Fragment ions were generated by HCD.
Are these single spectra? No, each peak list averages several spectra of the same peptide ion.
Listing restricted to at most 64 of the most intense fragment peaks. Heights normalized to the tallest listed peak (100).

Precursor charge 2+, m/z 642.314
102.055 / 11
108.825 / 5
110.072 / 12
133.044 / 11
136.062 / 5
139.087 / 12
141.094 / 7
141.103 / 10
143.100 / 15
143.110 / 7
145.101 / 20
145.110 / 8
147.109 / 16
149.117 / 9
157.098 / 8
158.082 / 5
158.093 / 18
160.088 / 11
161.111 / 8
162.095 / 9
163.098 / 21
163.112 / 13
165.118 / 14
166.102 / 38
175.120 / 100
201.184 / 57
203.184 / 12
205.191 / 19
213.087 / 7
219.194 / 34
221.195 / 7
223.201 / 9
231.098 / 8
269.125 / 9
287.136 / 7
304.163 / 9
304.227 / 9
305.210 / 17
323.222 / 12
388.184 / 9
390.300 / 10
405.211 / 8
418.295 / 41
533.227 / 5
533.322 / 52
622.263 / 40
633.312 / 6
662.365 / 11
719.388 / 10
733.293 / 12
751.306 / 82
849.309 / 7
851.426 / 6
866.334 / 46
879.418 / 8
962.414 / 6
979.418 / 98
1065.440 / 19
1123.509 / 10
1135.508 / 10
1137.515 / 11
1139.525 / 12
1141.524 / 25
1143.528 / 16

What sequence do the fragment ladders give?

The precursor at m/z 642.314 with charge 2+ has a neutral mass of 1282.613 Da.

Series: y; read from: C-terminus; start: water plus a proton (19.018):
y1 175.120: +156.102 = R
y2 304.163: +129.043 = E
y3 405.211: +101.048 = T
y5 622.263: +217.052 = a gap that may be C + N (this step gives no order)
y6 751.306: +129.043 = E
y7 866.334: +115.028 = D
Between the last y ion and the whole peptide (MH+): 417.29 = L/I with the terminal +304.21

b ladder as read from the N-terminus, with a proton (1.007) as the base:
b1 418.295: +417.288 = L/I with the terminal +304.21
b2 533.322: +115.027 = D
b3 662.365: +129.043 = E
b4 719.388: +57.023 = G
b 879.418: +160.030 = a gap that may be C + G (this step gives no order)
Delta mass, final b ion to full peptide (MH+ minus water): 386.19 = a gap, left open

Partial sequence: (itraq8)-LDEG{160.030}TER. L is written for L/I.

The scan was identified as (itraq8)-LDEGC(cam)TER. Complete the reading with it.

160.030 = C(cam) (calculated 160.031)
Total: 1282.613 Da calculated, 1282.613 Da from the precursor.

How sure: 0.99
Identified fragments: 175.12 -> y1, 751.31 -> y6, 533.32 -> b2, 866.33 -> y7, 418.30 -> b1, 622.26 -> y5, 158.09 -> y1-17, 305.21 -> cleaved tag, 733.29 -> y6-18, 133.04 -> immonium C(cam), 662.37 -> b3, 102.06 -> immonium E, 719.39 -> b4, 390.30 -> a1, 304.16 -> y2, 388.18 -> y3-17, 231.10 -> int(TE), 405.21 -> y3, 879.42 -> b5, 287.14 -> y2-17, 849.31 -> y7-17, 213.09 -> int(TE-18), 633.31 -> parent-18^2, 851.43 -> a5